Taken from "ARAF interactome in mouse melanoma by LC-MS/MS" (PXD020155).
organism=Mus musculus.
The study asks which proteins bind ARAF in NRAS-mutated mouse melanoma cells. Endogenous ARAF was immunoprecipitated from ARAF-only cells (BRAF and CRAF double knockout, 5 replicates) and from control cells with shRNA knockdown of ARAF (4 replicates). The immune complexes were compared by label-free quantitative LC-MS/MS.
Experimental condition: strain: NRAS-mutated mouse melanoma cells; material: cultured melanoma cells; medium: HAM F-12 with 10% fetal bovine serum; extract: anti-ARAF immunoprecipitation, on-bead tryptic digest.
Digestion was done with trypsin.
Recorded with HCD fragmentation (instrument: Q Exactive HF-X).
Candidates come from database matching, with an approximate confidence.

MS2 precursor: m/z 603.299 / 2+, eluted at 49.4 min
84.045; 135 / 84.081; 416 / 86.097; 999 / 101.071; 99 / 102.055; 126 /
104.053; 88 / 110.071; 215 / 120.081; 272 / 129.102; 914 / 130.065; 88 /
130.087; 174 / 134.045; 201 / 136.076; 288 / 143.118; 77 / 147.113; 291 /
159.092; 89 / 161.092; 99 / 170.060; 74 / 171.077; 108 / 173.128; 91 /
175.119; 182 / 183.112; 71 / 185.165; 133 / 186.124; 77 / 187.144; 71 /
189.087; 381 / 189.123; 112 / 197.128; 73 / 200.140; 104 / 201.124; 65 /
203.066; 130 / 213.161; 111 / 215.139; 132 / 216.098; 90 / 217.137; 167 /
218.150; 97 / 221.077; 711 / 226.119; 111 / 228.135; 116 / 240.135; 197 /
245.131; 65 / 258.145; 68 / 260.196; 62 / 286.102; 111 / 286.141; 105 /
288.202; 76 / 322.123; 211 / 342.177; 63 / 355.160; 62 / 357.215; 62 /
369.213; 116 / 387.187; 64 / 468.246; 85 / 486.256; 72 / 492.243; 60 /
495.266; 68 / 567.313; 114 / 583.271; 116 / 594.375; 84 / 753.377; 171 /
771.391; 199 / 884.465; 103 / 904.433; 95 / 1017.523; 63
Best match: EKEVDGLLTSD [very high]
Modifications: none
Chemical formula: C50H84N12O22
Explained intensity: 41%
From protein: Ataxin-2-like protein (Atxn2l, Q7TQH0)
Protein's organism: Mus musculus
Measured neutral mass: 1204.583 Da
Cleavage: one end was not made by the enzyme
Stretches of unproven order: E1-K2, D5-L7
Marked peaks: y_1 = 134.045; y_2 = 221.077; y_3 = 322.123; b_2 = 258.145; b_3 = 387.187; b_4 = 486.256; b_7 = 771.391; b_8 = 884.465; y_2-H2O = 203.066; b_2-H2O = 240.135; b_4-H2O = 468.246; b_5-H2O = 583.271; b_7-H2O = 753.377; a_1 = 102.055; int. DGL = 286.141; int. KEV = 357.215; E-H2O immonium = 84.045; K-NH3 immonium = 84.081; L/I immonium = 86.097